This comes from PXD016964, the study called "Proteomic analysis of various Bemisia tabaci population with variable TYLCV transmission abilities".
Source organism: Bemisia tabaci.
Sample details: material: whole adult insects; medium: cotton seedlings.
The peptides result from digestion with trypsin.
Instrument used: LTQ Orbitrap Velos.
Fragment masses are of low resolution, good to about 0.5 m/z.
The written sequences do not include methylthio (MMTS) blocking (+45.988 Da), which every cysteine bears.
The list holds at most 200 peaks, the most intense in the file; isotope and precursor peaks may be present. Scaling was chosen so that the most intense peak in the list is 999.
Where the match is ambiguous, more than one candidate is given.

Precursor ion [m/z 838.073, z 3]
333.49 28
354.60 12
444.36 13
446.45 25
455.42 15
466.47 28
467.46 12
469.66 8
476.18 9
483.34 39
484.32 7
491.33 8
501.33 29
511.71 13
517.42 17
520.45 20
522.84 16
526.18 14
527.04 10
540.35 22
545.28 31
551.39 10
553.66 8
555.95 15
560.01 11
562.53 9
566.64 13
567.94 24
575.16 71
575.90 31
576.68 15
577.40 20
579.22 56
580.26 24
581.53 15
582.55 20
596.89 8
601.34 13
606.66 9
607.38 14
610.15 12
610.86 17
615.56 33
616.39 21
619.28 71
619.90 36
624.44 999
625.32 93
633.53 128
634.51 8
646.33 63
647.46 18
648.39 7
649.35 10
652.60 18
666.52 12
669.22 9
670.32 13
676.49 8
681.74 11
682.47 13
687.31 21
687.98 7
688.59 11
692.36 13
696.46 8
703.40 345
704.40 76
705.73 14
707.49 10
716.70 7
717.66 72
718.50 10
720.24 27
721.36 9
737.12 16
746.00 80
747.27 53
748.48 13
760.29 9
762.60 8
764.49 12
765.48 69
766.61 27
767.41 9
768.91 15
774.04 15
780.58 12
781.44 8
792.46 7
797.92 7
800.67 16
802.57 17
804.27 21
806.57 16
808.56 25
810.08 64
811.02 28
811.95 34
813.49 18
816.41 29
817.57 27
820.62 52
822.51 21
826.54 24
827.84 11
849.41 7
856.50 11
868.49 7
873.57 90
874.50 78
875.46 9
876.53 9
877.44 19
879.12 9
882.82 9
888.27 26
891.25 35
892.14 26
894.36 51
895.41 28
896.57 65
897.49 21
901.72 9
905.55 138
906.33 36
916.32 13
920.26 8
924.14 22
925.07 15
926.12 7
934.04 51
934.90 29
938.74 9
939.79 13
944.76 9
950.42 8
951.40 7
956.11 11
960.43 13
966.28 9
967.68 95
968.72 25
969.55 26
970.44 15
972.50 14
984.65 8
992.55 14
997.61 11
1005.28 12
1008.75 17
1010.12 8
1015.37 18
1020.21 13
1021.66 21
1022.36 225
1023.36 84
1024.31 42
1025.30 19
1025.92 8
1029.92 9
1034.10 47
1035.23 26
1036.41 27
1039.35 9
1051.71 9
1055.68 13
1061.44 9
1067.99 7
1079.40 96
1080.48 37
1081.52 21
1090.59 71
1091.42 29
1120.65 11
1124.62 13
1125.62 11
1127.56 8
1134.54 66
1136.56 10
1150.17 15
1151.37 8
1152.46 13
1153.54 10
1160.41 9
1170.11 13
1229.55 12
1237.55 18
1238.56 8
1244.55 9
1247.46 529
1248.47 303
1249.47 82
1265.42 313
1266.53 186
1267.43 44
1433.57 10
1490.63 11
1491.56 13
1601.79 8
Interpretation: TNHIISVEQGWPQCGIGAEISAR, probability 99%
Mods: only the fixed ones | Molecular formula: C107H170N32O34S2 | Share of listed intensity explained: 53% | Bonds covered: 10 of 22 | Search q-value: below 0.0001 | Neutral mass: 2511.197 Da | Residues the ladder does not order: T1-I5, S6-E8, Q9-G10, Q13-G15, E19-I20, S21-R23
Peak labels: 575.16 [y5], 575.90 [y11²⁺], 579.22 [b5], 580.26 [b5+i], 624.44 [y12²⁺], 633.53 [b11²⁺], 646.33 [y6], 647.46 [y6+i], 703.40 [y7], 704.40 [y7+i], 747.27 [b7-H2O], 816.41 [y8], 894.36 [b8], 895.41 [b8+i], 905.55 [b16²⁺], 967.68 [y18²⁺], 1022.36 [y10 or b9], 1079.40 [b10], 1090.59 [b20²⁺], 1247.46 [y12], 1248.47 [y12+i], 1265.42 [b11], 1266.53 [b11+i]